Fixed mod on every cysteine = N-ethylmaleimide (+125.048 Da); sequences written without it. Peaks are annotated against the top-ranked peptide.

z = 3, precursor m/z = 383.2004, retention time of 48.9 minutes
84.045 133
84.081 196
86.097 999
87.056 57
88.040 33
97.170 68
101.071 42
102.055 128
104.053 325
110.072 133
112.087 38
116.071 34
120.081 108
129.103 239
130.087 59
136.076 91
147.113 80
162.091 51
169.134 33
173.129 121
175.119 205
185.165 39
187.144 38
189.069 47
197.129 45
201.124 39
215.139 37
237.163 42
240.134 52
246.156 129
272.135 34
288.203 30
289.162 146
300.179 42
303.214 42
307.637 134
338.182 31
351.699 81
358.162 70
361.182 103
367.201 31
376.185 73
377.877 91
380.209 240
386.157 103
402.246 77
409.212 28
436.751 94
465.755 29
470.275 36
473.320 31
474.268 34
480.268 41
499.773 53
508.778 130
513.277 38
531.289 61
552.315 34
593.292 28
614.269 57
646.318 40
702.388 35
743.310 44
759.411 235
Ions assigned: y1 +R (175.119) | y2 +K (303.214) | y4 +GI (473.320) | y4^2 (237.163) | y7 +GGD (702.388) | y7^2 (351.699) | y8 +G (759.411) | y8^2 (380.209) | y9^2 +I (436.751) | y10^2 +S (480.268) | y11^2 +G (508.778) | b2 +MG (189.069) | y11-H2O^2 (499.773) | int. SI-CO (173.129) | int. SI (201.124) | imm(K-NH3) (84.081) | imm(L/I) (86.097) | imm(D) (88.040) | imm(M) (104.053) | imm(R-NH3) (112.087)
Sequences that fit:
* MGSIGGGDGIKR, probability 99%
Formula: C46H82N16O16S
Calculated mass: 1146.5815 Da
Mass error: -1.9 ppm
Share of listed intensity explained: 50%
Bond coverage: 8 of 11
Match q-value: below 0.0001
Protein match: Intermembrane lipid transfer protein Vps13 (Vps13, A1Z713)
Organism: Drosophila melanogaster
Order not fixed by the main ion series: G6-D8, G9-I10

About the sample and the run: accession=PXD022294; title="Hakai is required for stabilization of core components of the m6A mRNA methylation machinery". Taxon: Drosophila melanogaster. Conditions of this sample: strain: S2R+; material: cells; genotype: control knockdown (lacZ dsRNA). Proteolytic enzyme: trypsin. The instrument in this experiment was Q Exactive Plus; ions were fragmented by HCD.